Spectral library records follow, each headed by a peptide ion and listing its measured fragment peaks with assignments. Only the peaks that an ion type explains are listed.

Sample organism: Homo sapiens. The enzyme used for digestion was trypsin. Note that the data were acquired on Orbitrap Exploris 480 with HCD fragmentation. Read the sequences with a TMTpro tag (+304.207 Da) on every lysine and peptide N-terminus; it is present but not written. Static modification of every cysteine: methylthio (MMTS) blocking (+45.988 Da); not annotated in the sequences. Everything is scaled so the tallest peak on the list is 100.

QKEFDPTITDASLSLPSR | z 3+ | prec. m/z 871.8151
{112.087, 6} (immonium R-NH3)
{120.081, 7} (immonium F)
{175.119, 17} (y1+)
{185.092, 3} (int(PS))
{213.088, 5} (int(DP))
{305.215, 17} (tag ion)
{342.177, 23} (y3-NH3+)
{359.204, 19} (y3+)
{405.280, 4} (a1+)
{433.272, 13} (b1+)
{559.321, 6} (y5+)
{571.347, 6} (b4++)
{628.860, 53} (b5++)
{672.404, 5} (y6+)
{759.439, 10} (y7+)
{784.454, 4} (b8++)
{830.473, 63} (y8+)
{892.490, 5} (b10++)
{945.503, 12} (y9+)
{1046.544, 18} (y10+)
{1159.633, 10} (y11+)
{1260.685, 5} (y12+)
{1339.728, 9} (y13-H2O+)
{1340.725, 10} (y13-H2O+ isotope)
{1357.733, 100} (y13+)
{1472.761, 5} (y14+)
Match confidence: very high, 99%

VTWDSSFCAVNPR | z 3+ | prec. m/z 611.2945
{120.081, 100} (immonium F)
{158.092, 4} (y1-NH3+)
{159.092, 35} (immonium W)
{175.119, 12} (y1+)
{193.047, 4} (int(CA-CO))
{221.042, 5} (int(CA))
{255.146, 24} (y2-NH3+)
{272.172, 15} (y2+)
{305.215, 12} (tag ion)
{369.189, 8} (y3-NH3+)
{376.289, 12} (a1+)
{386.215, 7} (y3+)
{404.284, 43} (b1+)
{477.336, 4} (a2+)
{485.284, 12} (y4+)
{487.319, 4} (b2-H2O+)
{505.331, 31} (b2+)
{556.320, 24} (y5+)
{691.409, 4} (b3+)
{705.318, 40} (y6+)
{806.438, 11} (b4+)
{852.387, 8} (y7+)
{875.458, 4} (b5-H2O+)
{939.419, 7} (y8+)
{962.492, 11} (b6-H2O+)
{980.508, 5} (b6+)
{1026.454, 5} (y9+)
Match confidence: very high, 99%